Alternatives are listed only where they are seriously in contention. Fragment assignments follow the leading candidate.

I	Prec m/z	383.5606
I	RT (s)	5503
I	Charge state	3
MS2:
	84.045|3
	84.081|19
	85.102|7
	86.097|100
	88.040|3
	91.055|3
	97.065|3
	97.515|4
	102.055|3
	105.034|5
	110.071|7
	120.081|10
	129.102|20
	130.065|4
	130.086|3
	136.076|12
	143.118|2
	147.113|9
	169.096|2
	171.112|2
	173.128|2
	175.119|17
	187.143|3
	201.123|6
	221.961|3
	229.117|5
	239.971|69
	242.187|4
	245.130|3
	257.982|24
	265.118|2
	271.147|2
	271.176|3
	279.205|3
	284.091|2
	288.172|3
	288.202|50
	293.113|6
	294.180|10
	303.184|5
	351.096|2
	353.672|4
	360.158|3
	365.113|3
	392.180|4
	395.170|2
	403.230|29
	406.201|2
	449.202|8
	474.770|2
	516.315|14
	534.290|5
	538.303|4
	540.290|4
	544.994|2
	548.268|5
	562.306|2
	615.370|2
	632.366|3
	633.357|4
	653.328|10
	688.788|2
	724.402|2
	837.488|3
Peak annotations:
m/z 84.045: immonium E-18
m/z 84.081: immonium K-17
m/z 86.097: immonium L/I
m/z 88.040: immonium D
m/z 102.055: immonium E
m/z 136.076: immonium Y
m/z 175.119: y1
m/z 201.123: EV-28 internal
m/z 229.117: EV internal
m/z 242.187: b2
m/z 265.118: YE-28 internal
m/z 271.176: y2-17
m/z 288.202: y2
m/z 293.113: YE internal
m/z 392.180: YEV internal
m/z 403.230: y3
m/z 516.315: y4
m/z 534.290: b4
m/z 633.357: b5
Assignment: LKYEVLDLR
Confidence: 99%
Chemical formula: C53H89N13O15
Error: -0.1 ppm
Bonds covered: 6 of 8
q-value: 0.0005
Precursor neutral mass: 1147.660 Da

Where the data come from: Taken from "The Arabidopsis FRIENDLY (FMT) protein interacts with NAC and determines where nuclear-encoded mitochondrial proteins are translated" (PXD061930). Species: Arabidopsis thaliana. The sample: material: seedlings; time: 8 days growth, 6 h biotin labelling; medium: liquid medium; extract: streptavidin-purified biotinylated proteins, on-bead trypsin digest. The enzyme used for digestion was trypsin. Spectra from Q Exactive Plus.